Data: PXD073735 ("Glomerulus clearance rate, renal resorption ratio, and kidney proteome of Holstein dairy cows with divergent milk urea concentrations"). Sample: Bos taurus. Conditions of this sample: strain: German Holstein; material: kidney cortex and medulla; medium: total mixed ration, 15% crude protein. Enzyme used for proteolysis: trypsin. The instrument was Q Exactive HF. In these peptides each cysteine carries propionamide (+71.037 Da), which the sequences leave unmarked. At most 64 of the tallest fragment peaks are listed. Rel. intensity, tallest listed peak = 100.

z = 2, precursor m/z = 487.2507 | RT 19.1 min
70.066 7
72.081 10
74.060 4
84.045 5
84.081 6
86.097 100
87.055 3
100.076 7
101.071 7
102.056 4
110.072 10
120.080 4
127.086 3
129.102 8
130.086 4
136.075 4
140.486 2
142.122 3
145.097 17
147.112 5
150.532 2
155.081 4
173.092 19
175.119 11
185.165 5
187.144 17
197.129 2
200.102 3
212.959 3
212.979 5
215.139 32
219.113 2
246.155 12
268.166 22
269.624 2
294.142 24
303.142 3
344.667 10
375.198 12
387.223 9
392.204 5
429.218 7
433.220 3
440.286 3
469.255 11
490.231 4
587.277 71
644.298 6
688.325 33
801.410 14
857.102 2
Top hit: ATITPDEAR, probability 99%
Modified residues: none | Molecular formula: C40H68N12O16 | Matched intensity: 76% | Bonds covered: 6 of 8 | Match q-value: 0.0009 | Protein match: Isocitrate dehydrogenase [NADP], mitochondrial (IDH2, Q04467) | Protein positions: 114-122 | Protein's organism: Bos taurus | Measured neutral mass: 972.487 Da | Specificity: one end was not made by the enzyme | Order not fixed by the main ion series: A1-T2, P5-D6
Peak assignments: 175.12 y1, 246.16 y2, 375.20 y3, 587.28 y5, 294.14 y5(2+), 688.33 y6, 344.67 y6(2+), 801.41 y7, 173.09 b2, 387.22 b4, 392.20 y7-H2O(2+), 155.08 b2-H2O, 268.17 b3-H2O, 145.10 a2, 187.14 TI-CO internal, 197.13 TI-H2O internal, 215.14 TI internal, 70.07 immonium P, 74.06 immonium T, 84.05 immonium E-H2O, 86.10 immonium L/I, 102.06 immonium E